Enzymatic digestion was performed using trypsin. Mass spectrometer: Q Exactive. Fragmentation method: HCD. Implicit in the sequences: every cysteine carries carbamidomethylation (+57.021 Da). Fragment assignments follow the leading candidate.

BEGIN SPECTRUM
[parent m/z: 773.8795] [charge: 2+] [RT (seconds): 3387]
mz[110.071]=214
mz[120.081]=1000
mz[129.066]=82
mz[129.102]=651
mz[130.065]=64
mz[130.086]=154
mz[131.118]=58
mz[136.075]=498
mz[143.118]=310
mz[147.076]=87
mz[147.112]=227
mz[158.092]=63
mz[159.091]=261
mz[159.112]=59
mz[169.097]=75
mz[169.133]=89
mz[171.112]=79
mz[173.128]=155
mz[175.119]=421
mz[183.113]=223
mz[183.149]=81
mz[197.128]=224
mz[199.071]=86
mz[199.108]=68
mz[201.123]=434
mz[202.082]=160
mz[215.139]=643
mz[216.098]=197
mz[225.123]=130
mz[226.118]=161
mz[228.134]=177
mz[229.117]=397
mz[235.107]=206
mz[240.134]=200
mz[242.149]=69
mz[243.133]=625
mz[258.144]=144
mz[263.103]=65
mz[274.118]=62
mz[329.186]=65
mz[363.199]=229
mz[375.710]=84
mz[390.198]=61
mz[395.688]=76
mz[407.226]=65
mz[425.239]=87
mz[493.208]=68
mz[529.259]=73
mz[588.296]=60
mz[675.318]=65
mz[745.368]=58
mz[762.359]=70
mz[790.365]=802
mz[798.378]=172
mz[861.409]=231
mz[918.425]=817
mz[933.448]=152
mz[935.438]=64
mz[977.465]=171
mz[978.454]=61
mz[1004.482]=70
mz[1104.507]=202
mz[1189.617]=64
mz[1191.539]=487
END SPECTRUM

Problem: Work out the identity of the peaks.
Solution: y1-NH3 158.092; immonium W 159.091; y1 175.119; a2 215.139; internal GSA 216.098; b2-H2O 225.123; internal GAP 226.118; b2 243.133; y3 363.199; y8++ 395.688; b4-H2O 425.239; y8 790.365; y9 861.409; y10 918.425; y11 1104.507; y12 1191.539

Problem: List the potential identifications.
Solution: ELISWGAPGSADSTR
Match confidence: 99%
Close rivals: none found

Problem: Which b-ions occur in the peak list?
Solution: b2.

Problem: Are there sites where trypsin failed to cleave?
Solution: Missed sites: 0.

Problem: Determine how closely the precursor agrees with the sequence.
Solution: The expected m/z is 773.8784, making the error +1.4 ppm.

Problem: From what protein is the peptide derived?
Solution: Antigen peptide transporter 1 (TAP1, Q03518), residues 115 to 129.